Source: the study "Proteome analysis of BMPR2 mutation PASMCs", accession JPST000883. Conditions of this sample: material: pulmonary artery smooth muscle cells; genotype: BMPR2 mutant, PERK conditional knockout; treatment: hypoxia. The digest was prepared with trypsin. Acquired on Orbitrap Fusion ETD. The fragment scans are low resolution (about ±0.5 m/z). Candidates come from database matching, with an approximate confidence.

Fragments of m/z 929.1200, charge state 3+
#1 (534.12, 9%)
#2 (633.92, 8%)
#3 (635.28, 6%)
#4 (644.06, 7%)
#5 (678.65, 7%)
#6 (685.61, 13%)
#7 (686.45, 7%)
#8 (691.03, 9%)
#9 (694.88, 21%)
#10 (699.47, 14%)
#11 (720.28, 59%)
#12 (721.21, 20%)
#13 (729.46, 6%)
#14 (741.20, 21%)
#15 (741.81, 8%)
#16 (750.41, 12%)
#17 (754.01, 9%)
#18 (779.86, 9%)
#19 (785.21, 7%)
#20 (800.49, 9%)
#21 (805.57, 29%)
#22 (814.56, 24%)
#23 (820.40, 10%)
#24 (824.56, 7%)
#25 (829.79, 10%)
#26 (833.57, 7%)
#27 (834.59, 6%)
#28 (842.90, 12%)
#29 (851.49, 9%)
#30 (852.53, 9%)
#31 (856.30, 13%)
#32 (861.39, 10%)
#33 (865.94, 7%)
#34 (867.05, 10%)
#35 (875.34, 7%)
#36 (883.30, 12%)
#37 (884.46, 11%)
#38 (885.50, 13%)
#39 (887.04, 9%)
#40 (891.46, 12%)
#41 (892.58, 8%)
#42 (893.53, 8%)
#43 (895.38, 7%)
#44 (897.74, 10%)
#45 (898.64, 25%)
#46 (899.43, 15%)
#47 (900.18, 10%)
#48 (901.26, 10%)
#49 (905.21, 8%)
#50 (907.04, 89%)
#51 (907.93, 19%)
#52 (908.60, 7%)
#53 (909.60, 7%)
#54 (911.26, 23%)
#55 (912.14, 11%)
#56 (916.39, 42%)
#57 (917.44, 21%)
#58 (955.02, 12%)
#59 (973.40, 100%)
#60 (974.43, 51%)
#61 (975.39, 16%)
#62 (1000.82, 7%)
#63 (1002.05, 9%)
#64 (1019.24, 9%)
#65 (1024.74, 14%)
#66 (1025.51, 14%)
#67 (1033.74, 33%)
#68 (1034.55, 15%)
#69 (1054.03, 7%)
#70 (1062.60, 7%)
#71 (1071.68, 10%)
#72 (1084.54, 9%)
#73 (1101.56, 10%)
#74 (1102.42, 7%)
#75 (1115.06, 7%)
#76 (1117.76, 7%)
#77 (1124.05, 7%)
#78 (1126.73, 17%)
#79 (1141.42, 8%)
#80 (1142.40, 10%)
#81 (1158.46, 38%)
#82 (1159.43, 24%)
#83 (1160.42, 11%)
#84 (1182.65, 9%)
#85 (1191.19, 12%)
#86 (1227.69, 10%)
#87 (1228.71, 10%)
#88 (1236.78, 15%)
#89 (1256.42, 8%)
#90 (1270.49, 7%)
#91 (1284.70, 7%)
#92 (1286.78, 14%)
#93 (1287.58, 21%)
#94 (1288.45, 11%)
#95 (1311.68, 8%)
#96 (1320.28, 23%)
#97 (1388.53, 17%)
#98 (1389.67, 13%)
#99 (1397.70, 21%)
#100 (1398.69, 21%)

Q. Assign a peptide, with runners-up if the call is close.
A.
1. LTVENSPKQETGITEGQGPVGEEEEK (0.99)

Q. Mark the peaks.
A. y4 534.12 | y13^2+ 694.88 | b13^2+ 699.47 | y6 720.28 | y6 isotope 721.21 | y15^2+ 779.86 | b15^2+ 814.56 | b16^2+ 842.90 | y17^2+ 895.38 | b17^2+ 907.04 | y8 916.39 | y8 isotope 917.44 | y9 973.40 | y9 isotope 974.43 | b20^2+ 1033.74 | y20^2+ 1071.68 | y10 1101.56 | y10 isotope 1102.42 | y21^2+ 1115.06 | b22^2+ 1126.73 | y11-NH3 1141.42 | y11 1158.46 | y11 isotope 1159.43 | b23^2+ 1191.19 | b11 or y23-H2O^2+ 1227.69 | y23^2+ 1236.78 | y12-NH3 1270.49 | b12 1284.70 | y12 1287.58 | y12 isotope 1288.45 | b25^2+ 1320.28 | y13 1388.53 | y13 isotope 1389.67 | b13 1397.70 | b13 isotope 1398.69

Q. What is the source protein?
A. Density-regulated protein (Denr, Q9CQJ6), residues 68 to 93.

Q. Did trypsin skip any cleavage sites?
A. After K8; 1 in total.

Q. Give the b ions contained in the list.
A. b12, b13, b15, b16, b17, b20, b22, b23 and b25.